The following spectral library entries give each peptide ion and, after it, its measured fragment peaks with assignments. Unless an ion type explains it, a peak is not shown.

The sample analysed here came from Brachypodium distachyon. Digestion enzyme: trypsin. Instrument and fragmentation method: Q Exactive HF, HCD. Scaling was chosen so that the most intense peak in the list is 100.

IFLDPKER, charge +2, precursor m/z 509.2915
112.088 4 Imm-R-NH3
120.081 60 Imm-F
129.114 5 Imm-R
158.092 4 y1-NH3
175.119 36 y1
233.165 68 a2
261.160 38 b2
265.158 13 y4++
379.212 4 y6++
452.747 8 y7++
512.282 6 y4-NH3
529.310 100 y4
644.337 22 y5
757.421 28 y6
904.492 13 y7
Conf.: 98%

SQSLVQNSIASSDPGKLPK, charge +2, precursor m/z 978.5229
129.102 14 y1-H2O
147.113 7 y1
199.072 4 b2-NH3
201.123 7 int SL
216.098 40 b2
226.155 8 y2-H2O
228.134 5 int VQ
243.109 4 int QN
244.166 49 y2
282.181 3 int SLV-H2O
283.177 16 int PGK
285.119 25 b3-H2O
300.192 5 int SLV
303.130 23 b3
315.167 3 int NSI
357.249 14 y3
388.221 4 a4
396.261 22 int PGKL
398.204 35 b4-H2O
416.217 17 b4
428.251 3 int QSLV
487.288 7 a5
497.275 11 b5-H2O
515.283 13 b5
625.330 3 b6-H2O
639.419 100 y6
740.350 3 b7-NH3
754.444 3 y7
757.385 7 b7
841.472 4 y8
844.412 4 b8
928.510 13 y9
999.546 25 y10
1112.634 8 y11
1199.655 13 y12
1313.703 15 y13
1317.631 4 b13
1424.739 10 y14-NH3
1441.770 15 y14
1540.829 6 y15
1712.880 5 b17
Conf.: 99%

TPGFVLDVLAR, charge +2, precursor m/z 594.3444
120.081 68 Imm-F
127.087 11 int PG-CO
155.081 44 int PG
158.093 5 y1-NH3
171.113 69 a2
175.119 39 y1
177.103 12 int GF-CO
181.097 5 b2-H2O
199.108 51 b2
205.098 11 int GF
219.149 30 int FV-CO
229.129 4 y2-NH3
238.119 21 b3-H2O
246.156 13 y2
247.144 7 int FV
256.129 36 b3
302.150 48 int PGF
304.165 7 int GFV
328.186 5 int VLD
342.212 5 y3-NH3
359.240 14 y3
375.203 32 a4
385.186 6 b4-H2O
401.219 22 int PGFV
403.195 19 b4
458.309 52 y4
474.271 8 a5
484.257 11 b5-H2O
502.263 7 b5
514.302 8 int PGFVL
543.819 17 y10++
573.336 42 y5
629.334 4 int PGFVLD
686.421 100 y6
785.489 87 y7
932.559 31 y8
989.579 91 y9
1086.624 8 y10
Conf.: 99%

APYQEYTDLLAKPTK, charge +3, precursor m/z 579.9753
129.102 99 y1-H2O
130.087 29 y1-NH3
136.076 100 Imm-Y
141.102 38 a2
147.113 51 y1
169.097 28 b2
327.203 14 y3-H2O
329.218 10 y6++
345.213 88 y3
389.183 14 int PYQ
473.310 15 y4
518.221 12 int PYQE
544.346 59 y5
589.263 13 b5
657.432 38 y6
681.289 10 int PYQEY
695.371 10 y12-NH3++
787.404 29 b14-H2O++
968.399 29 b8
Conf.: 99%

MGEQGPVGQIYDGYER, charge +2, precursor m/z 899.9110
136.077 14 Imm-Y
155.081 11 int GP
175.119 42 y1
187.071 30 int GE
189.069 30 b2
240.098 15 int EQ-H2O
258.110 13 int EQ
297.120 14 int GEQ-H2O
304.161 12 y2
315.131 21 int GEQ
318.113 29 b3
382.210 17 int QGPV
446.172 18 b4
503.194 16 b5
524.246 100 y4
639.277 18 y5
681.302 12 b7-H2O
699.307 13 b7
802.335 54 y6
915.416 33 y7
1043.472 18 y8
1100.510 71 y9
1296.630 45 y11
1353.637 51 y12
Conf.: 99%